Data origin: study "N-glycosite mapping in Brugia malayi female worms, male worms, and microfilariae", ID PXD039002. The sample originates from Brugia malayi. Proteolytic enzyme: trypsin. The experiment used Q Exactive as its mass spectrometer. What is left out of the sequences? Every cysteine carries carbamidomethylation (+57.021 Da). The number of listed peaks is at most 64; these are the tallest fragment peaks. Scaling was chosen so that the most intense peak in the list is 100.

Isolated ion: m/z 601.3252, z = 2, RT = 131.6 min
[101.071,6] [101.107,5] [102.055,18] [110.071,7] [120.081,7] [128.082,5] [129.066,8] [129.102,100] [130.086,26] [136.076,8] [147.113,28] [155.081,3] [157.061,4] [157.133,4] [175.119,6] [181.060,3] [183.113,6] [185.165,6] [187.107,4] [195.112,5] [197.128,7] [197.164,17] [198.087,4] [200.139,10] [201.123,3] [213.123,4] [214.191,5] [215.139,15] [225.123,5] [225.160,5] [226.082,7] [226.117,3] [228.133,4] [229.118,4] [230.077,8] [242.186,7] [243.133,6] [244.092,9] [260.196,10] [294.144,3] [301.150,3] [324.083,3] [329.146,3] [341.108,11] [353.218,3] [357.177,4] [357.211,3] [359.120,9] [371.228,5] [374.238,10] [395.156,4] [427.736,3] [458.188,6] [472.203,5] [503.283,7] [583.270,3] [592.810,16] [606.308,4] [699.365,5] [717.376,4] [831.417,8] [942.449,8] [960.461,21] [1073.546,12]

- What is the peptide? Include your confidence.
  KIENDVENLK - 0.99

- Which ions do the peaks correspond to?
  a1 (101.107), E immonium (102.055), y1-H2O (129.102), y1-NH3 (130.086), y1 (147.113), a2 (214.191), b2-NH3 (225.160), b2 (242.186), y2 (260.196), internal NDV (329.146), internal END-H2O (341.108), b3-H2O (353.218), internal IEN (357.177), y3-NH3 (357.211), internal END (359.120), b3 (371.228), y3 (374.238), internal ENDV (458.188), internal IEND (472.203), y4 (503.283), b5-NH3 (583.270), precursor-NH3 2+ (592.810), b6 (699.365), y6 (717.376), y7 (831.417), b8 (942.449), y8 (960.461), y9 (1073.546)